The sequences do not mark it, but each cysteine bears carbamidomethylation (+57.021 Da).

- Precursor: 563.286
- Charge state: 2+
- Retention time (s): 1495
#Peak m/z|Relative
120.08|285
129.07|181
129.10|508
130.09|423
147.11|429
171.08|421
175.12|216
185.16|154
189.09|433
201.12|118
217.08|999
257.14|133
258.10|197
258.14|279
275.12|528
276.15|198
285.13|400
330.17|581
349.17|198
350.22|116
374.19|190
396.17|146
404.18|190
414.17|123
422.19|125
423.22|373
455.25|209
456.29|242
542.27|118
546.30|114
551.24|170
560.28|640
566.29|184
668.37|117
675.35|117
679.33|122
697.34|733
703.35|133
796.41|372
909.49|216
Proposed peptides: {"TDLVHHFEK": "firm"}
Mods: none | Matched intensity: 83% | Bonds covered: 7 of 8
Peaks accounted for:
217.08  b2
697.34  y5
560.28  y4
330.17  b3
275.12  internal HH
129.10  y1-H2O
189.09  a2
147.11  y1
130.09  y1-NH3
285.13  internal HF
423.22  y3
796.41  y6
120.08  imm. F
258.14  y2-H2O
909.49  y7
455.25  y7++
276.15  y2
349.17  y5++
374.19  internal VHH
566.29  b5
551.24  internal HHFE
396.17  internal HFE-H2O
257.14  internal HF-CO
703.35  b6
422.19  internal HHF
414.17  internal HFE
679.33  y5-H2O
542.27  y4-H2O
675.35  a6
350.22  internal LVH

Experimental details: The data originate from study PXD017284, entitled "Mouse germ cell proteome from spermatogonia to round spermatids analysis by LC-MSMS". The sample was taken from Mus musculus. The protein sample was treated with trypsin for digestion. Peptides were fragmented with HCD and the spectra were recorded on Q Exactive HF.